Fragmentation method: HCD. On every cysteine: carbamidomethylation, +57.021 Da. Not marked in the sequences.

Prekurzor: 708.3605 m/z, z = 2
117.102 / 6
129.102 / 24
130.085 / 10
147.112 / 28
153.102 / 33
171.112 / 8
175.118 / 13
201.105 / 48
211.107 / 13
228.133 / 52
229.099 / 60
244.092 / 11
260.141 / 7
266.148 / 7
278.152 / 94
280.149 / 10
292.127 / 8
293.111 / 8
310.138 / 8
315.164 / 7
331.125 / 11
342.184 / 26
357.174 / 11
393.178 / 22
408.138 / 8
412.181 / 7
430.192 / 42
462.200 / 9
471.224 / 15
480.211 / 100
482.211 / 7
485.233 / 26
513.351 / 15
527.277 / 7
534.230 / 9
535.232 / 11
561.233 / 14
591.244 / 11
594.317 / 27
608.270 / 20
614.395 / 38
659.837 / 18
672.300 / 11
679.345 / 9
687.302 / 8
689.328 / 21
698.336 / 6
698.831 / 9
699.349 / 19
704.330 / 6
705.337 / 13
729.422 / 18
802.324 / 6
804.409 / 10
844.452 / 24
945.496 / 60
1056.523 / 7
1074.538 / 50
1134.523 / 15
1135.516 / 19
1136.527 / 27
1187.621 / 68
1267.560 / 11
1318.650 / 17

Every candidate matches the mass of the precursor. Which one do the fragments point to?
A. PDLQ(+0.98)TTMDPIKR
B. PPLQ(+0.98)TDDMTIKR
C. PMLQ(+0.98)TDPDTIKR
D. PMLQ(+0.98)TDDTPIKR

Best fit: D

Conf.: 99%
Fragment assignments:
y1 175.12
a2 201.11
b2 229.10
b3 342.18
b4 471.22
y4 513.35
y10^2 594.32
y5 614.40
y11^2 659.84
b6 687.30
parent-18^2 699.35
y6 729.42
b7 802.32
y7 844.45
y8 945.50
y9-18 1056.52
y9 1074.54
y10 1187.62
y11 1318.65